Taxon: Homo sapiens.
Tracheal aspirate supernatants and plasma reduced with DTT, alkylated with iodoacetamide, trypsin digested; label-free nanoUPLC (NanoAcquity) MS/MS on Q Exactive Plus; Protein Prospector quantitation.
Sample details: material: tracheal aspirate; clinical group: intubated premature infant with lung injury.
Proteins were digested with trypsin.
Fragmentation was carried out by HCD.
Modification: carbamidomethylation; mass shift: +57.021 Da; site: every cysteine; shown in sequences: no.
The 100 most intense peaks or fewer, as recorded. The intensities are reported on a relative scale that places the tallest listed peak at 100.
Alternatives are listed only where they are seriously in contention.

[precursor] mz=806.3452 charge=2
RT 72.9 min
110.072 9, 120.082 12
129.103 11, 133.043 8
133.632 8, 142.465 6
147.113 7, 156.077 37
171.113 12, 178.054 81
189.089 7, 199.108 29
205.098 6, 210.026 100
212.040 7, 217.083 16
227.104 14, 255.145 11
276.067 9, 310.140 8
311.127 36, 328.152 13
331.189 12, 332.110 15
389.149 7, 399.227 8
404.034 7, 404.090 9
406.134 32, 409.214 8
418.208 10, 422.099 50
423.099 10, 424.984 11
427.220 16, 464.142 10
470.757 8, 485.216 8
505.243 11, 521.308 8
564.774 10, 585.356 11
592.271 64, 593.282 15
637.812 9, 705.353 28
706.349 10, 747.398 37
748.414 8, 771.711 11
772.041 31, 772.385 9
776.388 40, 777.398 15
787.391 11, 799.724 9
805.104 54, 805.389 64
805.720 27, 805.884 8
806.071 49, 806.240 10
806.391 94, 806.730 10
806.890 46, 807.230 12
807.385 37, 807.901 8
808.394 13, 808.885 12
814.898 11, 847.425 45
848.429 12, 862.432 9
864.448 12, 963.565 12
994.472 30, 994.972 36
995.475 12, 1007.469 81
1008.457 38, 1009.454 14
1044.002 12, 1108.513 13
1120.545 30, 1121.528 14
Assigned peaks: y1 = 156.077 | y2 = 255.145 | y3 = 418.208 | y4 = 505.243 | y5 = 592.271 | y6 = 705.353 | y7 = 776.388 | y8 = 847.425 | y9 = 1007.469 | y10 = 1120.545 | b2 = 217.083 | b3 = 332.110 | a2 = 189.089 | internal DCL = 389.149 | Imm-H = 110.072 | Imm-C(cam) = 133.043 | y7 M+1 = 777.398 | y8 M+1 = 848.429
Putative IDs:
#1 SEDCLCAALSSYVH, probability 99%
Mods: only the fixed ones | Formula: C66H102N18O25S2 | Monoisotopic mass: 1610.6705 Da | Error: +3.3 ppm | Share of listed intensity explained: 24% | Measured neutral mass: 1610.676 Da | Peptide ends: one end was not made by the enzyme | Stretches of unproven order: S1-E2